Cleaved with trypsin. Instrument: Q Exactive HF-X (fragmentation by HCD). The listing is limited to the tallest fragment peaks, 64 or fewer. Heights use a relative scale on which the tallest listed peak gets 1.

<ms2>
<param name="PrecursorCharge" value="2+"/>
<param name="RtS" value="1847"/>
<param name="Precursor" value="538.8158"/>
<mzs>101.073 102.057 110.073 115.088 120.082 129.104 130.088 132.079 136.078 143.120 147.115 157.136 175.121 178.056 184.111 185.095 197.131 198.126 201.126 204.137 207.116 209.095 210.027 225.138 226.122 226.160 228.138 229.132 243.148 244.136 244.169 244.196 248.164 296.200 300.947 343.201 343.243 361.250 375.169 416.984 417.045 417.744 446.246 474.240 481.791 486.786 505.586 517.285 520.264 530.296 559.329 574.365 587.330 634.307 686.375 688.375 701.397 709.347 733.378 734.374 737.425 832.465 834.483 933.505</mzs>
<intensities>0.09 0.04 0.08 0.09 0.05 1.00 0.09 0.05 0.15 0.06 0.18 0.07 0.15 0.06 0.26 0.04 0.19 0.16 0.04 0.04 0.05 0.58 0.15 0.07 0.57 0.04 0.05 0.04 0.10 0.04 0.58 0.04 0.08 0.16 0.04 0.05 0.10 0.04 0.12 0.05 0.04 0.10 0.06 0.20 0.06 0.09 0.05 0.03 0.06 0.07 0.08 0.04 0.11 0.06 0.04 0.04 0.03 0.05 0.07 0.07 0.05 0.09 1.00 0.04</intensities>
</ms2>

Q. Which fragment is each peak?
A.
mz,ion
147.115,y1+
248.164,y2+
361.250,y3+
574.365,y5+
737.425,y6+
834.483,y7+
417.744,y7++
481.791,y8++
243.148,b2+
129.104,y1-H2O+
130.088,y1-NH3+
343.243,y3-H2O+
225.138,b2-H2O+
226.122,b2-NH3+
530.296,prec-NH3++
375.169,internal PYN
474.240,internal PYNV
587.330,internal PYNVL
688.375,internal PYNVLT
136.078,immonium Y

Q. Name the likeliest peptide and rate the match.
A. NKPYNVLTK
Confidence in the match: 99%

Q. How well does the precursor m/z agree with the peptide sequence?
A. The calculated m/z equals 538.8086; accordingly, the error equals +13.4 ppm.

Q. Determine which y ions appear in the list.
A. y1, y2, y3, y5, y6, y7 and y8.